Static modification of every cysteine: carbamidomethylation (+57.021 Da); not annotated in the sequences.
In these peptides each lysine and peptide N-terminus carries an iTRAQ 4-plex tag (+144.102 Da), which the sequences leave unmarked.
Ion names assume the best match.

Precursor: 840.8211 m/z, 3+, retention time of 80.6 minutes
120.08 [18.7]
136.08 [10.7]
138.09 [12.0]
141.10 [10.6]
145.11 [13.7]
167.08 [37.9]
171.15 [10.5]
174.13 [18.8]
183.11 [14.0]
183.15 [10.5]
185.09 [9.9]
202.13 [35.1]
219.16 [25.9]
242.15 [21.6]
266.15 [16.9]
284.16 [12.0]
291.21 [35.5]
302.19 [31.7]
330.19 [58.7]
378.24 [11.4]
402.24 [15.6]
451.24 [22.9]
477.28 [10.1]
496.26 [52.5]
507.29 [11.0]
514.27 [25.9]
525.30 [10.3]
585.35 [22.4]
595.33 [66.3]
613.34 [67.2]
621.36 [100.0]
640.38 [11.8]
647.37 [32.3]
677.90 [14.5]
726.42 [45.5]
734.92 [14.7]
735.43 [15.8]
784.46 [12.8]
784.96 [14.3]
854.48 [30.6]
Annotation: 291.21 is y1, 451.24 is y2, 647.37 is y4, 402.24 is y5^2+, 621.36 is y9^2+, 677.90 is y10^2+, 734.92 is y11^2+, 784.46 is y12^2+, 202.13 is b1, 330.19 is b2, 514.27 is b4, 613.34 is b5, 726.42 is b6, 854.48 is b7, 507.29 is y7-H2O^2+, 496.26 is b4-H2O, 595.33 is b5-H2O, 174.13 is a1, 302.19 is a2, 585.35 is a5, 167.08 is internal-PS-H2O, 185.09 is internal-PS, 242.15 is internal-LQ, 266.15 is internal-PSV-H2O, 284.16 is internal-PSV, 525.30 is internal-PSVLQ, 145.11 is whole tag, 735.43 is y11^2+ 13C, 784.96 is y12^2+ 13C
Call: GQPSVLQVVNLPIVERPVCK (confidence 0.99)
PTMs: only the fixed ones
Chemical formula: C107[13C]6H194N30[15N]2O30S
Calculated mass: 2519.4501 Da
Mass error: -3.4 ppm
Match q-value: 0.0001
Source protein: Prothrombin (F2, P00734)
Location: 518-537
Taxon: Homo sapiens
Neutral mass: 2519.441 Da

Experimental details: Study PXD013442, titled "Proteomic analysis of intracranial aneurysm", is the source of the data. Taxonomy: Homo sapiens. The sample: material: brain vessel tissue; groups in itraq mix: control and three intracranial aneurysm subgroups (pooled). Proteolysis was carried out with trypsin. For these measurements the instrument was LTQ Orbitrap and fragmentation was done by HCD.